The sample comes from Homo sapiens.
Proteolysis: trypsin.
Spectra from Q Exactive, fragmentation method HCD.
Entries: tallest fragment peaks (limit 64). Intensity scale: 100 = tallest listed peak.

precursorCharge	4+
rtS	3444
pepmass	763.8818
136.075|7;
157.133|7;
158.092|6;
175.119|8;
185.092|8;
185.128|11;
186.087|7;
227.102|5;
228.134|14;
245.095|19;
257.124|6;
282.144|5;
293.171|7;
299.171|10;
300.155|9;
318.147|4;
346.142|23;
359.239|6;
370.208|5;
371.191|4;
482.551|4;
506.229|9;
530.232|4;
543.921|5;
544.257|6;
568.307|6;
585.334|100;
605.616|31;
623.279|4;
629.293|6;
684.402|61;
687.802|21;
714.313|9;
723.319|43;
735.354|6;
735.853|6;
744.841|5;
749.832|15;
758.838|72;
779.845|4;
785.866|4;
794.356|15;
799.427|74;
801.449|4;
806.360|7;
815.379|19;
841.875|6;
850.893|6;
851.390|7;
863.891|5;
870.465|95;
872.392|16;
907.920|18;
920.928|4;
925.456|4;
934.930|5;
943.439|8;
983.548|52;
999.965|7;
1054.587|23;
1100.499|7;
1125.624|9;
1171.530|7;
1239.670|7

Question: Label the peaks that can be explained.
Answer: y5 585.334, y8 870.465, y7 799.427, y6 684.402, y9 983.548, int(PM(+15.99)T) 346.142, y10 1054.587, int(PM(+15.99)) 245.095, int(LN) 228.134, int(AL) 185.128, int(ALN) 299.171, int(LAD) 300.155, y11 1125.624, b2 185.092, y1 175.119, int(NA) 186.087, b19++ 999.965, immonium Y 136.075, y5++ 293.171, y12 1239.670, int(AL-CO) 157.133, b15-H2O++ 806.360, y3 359.239, y5-NH3 568.307, int(NAA) 257.124, b16-H2O++ 841.875, y1-NH3 158.092, int(AALN) 370.208, b3 282.144, int(PE) 227.102, int(ALAD) 371.191, b14++ 779.845, b9 925.456, b5 530.232

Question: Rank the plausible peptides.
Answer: (+42.01)-AAPM(+15.99)TPAARPEDYEAALNAALADVPELAR
Assignment confidence: 99%

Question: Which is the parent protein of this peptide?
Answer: 1,4-alpha-glucan-branching enzyme (GBE1, Q04446), residues 2 to 30.

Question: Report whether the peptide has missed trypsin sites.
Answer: Zero missed sites.

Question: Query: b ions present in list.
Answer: b2, b3, b5, b9, b14 and b19.